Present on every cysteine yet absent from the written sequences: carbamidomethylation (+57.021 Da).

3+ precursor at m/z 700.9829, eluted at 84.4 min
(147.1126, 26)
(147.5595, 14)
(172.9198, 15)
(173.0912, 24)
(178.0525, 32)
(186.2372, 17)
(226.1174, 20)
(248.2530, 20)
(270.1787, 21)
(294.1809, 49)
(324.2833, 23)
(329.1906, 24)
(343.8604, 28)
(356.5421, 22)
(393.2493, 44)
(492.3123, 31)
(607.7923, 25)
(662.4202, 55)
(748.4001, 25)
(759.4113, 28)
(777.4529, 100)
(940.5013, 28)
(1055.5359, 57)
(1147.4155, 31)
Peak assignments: {"y(1) +K": 147.1126, "y(2) +F": 294.1809, "y(3) +V": 393.2493, "y(4) +V": 492.3123, "y(6) +GL": 662.4202, "y(7) +D": 777.4529, "y(8) +Y": 940.5013, "y(9) +D": 1055.5359, "b(2) +AT": 173.0912, "b(3)-H2O": 226.1174, "internal GLV": 270.1787}
Top candidate: ATANSNENDEDYDGLVVFK [high, 99%]
Modified residues: none | Calculated mass: 2099.9284 Da | Precursor error: -0.7 ppm | Intensity explained: 60% | Bonds covered: 9 of 18 | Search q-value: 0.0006

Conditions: Sample details: organism: bacterioplankton community (unclassified bacteria); material: seawater, 0.2-3 µm filter fraction (free-living bacteria); setting: coastal North Sea, 1 m depth, spring phytoplankton bloom; time: sampling day 7; time of day: 9 pm (late); fraction: gel slice 20. The digesting enzyme was trypsin. Fragmentation by HCD; spectra measured on Q Exactive.